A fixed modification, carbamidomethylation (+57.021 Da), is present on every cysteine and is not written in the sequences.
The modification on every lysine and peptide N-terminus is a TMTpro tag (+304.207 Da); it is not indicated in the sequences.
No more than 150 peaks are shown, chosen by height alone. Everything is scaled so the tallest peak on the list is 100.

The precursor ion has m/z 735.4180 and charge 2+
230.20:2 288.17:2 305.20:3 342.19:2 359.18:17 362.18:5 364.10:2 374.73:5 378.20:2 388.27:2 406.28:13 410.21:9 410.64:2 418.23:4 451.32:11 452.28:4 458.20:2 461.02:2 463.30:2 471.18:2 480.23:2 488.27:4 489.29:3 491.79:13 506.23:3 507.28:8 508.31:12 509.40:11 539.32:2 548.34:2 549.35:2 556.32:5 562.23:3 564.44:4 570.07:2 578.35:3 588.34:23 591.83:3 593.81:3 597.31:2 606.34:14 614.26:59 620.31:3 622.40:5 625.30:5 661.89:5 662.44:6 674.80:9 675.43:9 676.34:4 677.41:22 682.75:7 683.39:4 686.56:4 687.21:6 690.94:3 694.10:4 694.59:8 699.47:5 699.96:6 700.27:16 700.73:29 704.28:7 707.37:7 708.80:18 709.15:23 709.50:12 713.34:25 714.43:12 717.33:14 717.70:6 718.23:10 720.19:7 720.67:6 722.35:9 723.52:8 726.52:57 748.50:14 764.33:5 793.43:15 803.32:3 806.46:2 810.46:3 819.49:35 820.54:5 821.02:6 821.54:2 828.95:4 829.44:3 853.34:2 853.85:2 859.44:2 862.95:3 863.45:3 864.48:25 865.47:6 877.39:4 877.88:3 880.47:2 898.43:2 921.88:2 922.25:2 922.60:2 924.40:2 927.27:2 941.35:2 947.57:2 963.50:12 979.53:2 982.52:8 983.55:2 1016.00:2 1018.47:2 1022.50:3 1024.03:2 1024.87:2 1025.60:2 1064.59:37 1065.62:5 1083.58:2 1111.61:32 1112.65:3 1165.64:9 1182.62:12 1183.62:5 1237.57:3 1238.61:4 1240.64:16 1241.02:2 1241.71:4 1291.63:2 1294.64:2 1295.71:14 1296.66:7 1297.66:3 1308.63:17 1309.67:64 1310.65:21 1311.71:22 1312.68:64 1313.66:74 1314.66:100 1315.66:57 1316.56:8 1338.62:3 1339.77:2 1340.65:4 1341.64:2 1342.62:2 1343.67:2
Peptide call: TTVAAAYEALR (confident, 99%)
Modifications: only the fixed ones
Matched intensity: 28%
Backbone bonds with an ion: 10 of 10
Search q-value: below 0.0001
Observed mass: 1468.821 Da
Identified fragments:
y2 +LR: 288.17
y3 +A: 359.18
y4 +E: 488.27
y6 +AY: 722.35
y7 +A: 793.43
y8 +A: 864.48
y9 +V: 963.50
y10 +T: 1064.59
b1 +T: 406.28
b2 +T: 507.28
b3 +V: 606.34
b4 +A: 677.41
b5 +A: 748.50
b6 +A: 819.49
b7 +Y: 982.52
b8 +E: 1111.61
b9 +A: 1182.62
b10 +L: 1295.71
y3-NH3: 342.19
b3-H2O: 588.34
a1: 378.20
a3: 578.35
prec-H2O(2+): 726.52
b6 iso1: 820.54
y8 iso1: 865.47
b7 iso1: 983.55
y10 iso1: 1065.62
b8 iso1: 1112.65
b9 iso1: 1183.62
b10 iso1: 1296.66

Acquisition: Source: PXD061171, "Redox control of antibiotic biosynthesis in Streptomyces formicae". The sample was sourced from Streptomyces formicae. Sample details: material: whole-cell biomass; medium: SFM agar; time: 5 days growth. Proteins were subjected to digestion with trypsin. The mass spectrometer used was Orbitrap Eclipse, with CID as the fragmentation method. Fragment m/z values are accurate only to about 0.5.